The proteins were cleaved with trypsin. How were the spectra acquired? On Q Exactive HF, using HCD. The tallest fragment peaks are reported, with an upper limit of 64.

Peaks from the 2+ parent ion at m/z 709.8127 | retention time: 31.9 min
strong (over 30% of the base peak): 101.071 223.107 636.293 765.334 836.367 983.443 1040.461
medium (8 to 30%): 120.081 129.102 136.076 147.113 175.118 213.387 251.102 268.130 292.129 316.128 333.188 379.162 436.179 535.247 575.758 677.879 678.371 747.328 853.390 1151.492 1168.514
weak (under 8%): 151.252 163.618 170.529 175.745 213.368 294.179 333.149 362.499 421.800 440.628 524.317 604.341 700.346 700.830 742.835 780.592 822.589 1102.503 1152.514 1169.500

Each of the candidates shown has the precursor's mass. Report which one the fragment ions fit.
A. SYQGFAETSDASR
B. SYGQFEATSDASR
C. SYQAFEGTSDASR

Pick A, SYQGFAETSDASR. b and y ions matched in the spectrum: 12 for A, 9 for B and 8 for C.

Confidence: 99%
Peak assignments: {"175.118": "y1", "333.188": "y3", "535.247": "y5", "636.293": "y6", "765.334": "y7", "836.367": "y8", "983.443": "y9", "1040.461": "y10", "1168.514": "y11", "251.102": "b2", "379.162": "b3", "436.179": "b4", "747.328": "y7-18", "1151.492": "y11-17", "575.758": "y11-18^2+", "223.107": "a2", "292.129": "YQ internal", "101.071": "imm. Q", "120.081": "imm. F", "136.076": "imm. Y"}